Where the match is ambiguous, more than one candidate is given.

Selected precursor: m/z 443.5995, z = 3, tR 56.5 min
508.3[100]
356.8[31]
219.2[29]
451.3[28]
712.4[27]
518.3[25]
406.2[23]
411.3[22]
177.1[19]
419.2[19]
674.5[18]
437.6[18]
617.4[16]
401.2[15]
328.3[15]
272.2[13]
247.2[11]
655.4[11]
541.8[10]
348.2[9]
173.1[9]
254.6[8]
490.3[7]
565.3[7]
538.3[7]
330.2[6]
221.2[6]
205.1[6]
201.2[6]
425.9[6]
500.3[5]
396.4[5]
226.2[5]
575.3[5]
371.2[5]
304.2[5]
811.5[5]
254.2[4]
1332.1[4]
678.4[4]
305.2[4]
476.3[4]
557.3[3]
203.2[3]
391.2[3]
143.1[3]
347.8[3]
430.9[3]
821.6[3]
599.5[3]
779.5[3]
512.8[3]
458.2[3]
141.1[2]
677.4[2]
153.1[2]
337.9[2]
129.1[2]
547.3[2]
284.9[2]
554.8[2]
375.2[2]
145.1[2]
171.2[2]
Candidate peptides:
* FVTAVVGFGK(itraq8): confident, 99%
Mods: an iTRAQ 8-plex tag on K10
Monoisotopic mass: 1327.7807 Da
Precursor mass error: -3.0 ppm
Explained intensity: 73%
Bond coverage: 8 of 9
What each peak is: 451.3 [y1], 226.2 [y1++], 508.3 [y2], 254.6 [y2++], 655.4 [y3], 328.3 [y3++], 712.4 [y4], 356.8 [y4++], 811.5 [y5], 406.2 [y5++], 541.8 [y8++], 247.2 [b2], 348.2 [b3], 419.2 [b4], 518.3 [b5], 617.4 [b6], 674.5 [b7], 337.9 [b7++], 821.6 [b8], 411.3 [b8++], 330.2 [b3-H2O], 401.2 [b4-H2O], 500.3 [b5-H2O], 430.9 [b9-H2O++], 219.2 [a2], 391.2 [a4], 437.6 [parent-H2O+++]

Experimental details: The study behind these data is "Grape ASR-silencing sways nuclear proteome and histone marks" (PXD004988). The sample analysed here came from Vitis vinifera. Sample details: strain: 41B embryogenic cell line; material: nuclei of embryogenic suspension cells; medium: half-strength MS medium with glycerol, maltose and naphthoxyacetic acid; extract: NaCl fraction (nucleosolic proteins); itraq mix: wild type (4 channels) and VvMSA-RNAi (4 channels). The peptides come from proteins digested with trypsin. The instrument was LTQ Orbitrap Velos. Low-resolution MS/MS; allow 0.5 m/z on fragment masses.